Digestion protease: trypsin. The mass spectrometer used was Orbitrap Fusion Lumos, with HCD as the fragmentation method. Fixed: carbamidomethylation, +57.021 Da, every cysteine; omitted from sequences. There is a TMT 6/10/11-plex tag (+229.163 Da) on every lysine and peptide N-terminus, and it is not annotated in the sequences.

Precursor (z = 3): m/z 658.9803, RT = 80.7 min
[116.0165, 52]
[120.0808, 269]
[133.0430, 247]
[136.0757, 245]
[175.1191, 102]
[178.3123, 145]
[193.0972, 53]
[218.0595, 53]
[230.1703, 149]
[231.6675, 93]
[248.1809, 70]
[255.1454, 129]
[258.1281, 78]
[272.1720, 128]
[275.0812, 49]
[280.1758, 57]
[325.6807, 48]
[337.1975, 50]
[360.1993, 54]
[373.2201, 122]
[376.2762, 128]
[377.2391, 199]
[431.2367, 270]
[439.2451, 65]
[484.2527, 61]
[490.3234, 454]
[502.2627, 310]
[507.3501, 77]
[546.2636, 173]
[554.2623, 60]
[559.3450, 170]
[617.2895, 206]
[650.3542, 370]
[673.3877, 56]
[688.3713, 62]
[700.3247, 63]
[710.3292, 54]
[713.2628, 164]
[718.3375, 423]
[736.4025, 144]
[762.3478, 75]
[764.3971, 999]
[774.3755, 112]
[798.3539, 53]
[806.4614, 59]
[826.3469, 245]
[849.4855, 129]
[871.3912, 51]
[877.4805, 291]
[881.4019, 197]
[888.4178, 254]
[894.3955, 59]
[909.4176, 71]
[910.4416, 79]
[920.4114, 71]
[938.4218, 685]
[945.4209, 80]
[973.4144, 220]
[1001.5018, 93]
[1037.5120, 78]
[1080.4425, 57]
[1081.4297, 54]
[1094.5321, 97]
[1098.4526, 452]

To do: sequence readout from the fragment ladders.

Precursor neutral mass is 1973.919 Da (m/z 658.9803, charge state 3+).

y series from the C-terminal end, starting value H2O + H+ (19.018):
y1 175.1191: +156.1013 = R
y2 272.1720: +97.0529 = P
y3 373.2201: +101.0481 = T
y4 502.2627: +129.0426 = E
y5 617.2895: +115.0268 = D
y6 718.3375: +101.0480 = T
y7 881.4019: +163.0644 = Y
y8 938.4218: +57.0199 = G
y9 1098.4526: +160.0308 = C(+57.02)
Final y -> MH+: 876.47 = an open gap

b-ion ladder, read starting at the N-terminus, from a single proton (1.007):
b1 377.2391: +376.2318 = F with the terminal +229.16
b2 490.3234: +113.0843 = L/I
b3 650.3542: +160.0308 = C(+57.02)
b4 764.3971: +114.0429 = N
b5 877.4805: +113.0834 = L/I
b6 1037.5120: +160.0315 = C(+57.02)
b7 1094.5321: +57.0201 = G

So the match is FICNLCGYTDETPR, and its mass works out to 1973.918 Da. Note that the steps do not separate L from I.

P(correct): 99%
Annotated peaks:
175.1191 → y1
272.1720 → y2
373.2201 → y3
502.2627 → y4
617.2895 → y5
718.3375 → y6
881.4019 → y7
938.4218 → y8
1098.4526 → y9
377.2391 → b1
490.3234 → b2
650.3542 → b3
764.3971 → b4
877.4805 → b5
1037.5120 → b6
1094.5321 → b7
255.1454 → y2-NH3
484.2527 → y4-H2O
700.3247 → y6-H2O
920.4114 → y8-H2O
1080.4425 → y9-H2O
1081.4297 → y9-NH3
736.4025 → a4
849.4855 → a5
218.0595 → internal CG
275.0812 → internal CN
120.0808 → imm(F)
133.0430 → imm(C(cam))
136.0757 → imm(Y)
230.1703 → cleaved tag